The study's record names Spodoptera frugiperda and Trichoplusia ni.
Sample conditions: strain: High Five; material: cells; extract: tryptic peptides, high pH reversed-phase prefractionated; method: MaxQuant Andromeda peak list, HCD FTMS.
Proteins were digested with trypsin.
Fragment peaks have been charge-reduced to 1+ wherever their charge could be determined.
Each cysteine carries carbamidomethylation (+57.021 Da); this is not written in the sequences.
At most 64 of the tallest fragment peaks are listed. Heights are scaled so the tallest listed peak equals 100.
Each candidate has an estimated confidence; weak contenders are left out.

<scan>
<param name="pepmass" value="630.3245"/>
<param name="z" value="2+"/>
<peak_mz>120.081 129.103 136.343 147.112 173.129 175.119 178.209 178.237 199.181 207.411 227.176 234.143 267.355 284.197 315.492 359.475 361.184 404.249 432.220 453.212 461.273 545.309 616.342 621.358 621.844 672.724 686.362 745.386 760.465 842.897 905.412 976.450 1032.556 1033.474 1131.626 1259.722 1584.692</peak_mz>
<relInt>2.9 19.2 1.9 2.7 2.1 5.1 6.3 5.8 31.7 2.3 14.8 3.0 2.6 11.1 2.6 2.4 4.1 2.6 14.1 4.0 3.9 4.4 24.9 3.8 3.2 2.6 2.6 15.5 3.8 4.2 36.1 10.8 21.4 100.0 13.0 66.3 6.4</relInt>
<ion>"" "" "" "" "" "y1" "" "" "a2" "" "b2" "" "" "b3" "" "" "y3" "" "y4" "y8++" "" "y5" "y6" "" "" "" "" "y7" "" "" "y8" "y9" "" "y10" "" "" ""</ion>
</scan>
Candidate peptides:
  LLGACEALAGER (confidence 0.99)
Molecular formula: C52H90N16O18S
Calculated mass: 1258.6340 Da
Precursor mass error: +0.4 ppm
Cleavages seen: 9 of 11
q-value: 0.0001
Protein: Sorting nexin-2 isoform X1 (LOC113504885, A0A7E5WRC0)
Location: 271-282
Organism: Trichoplusia ni
Observed mass: 1258.634 Da
Order taken from the database: G10-E11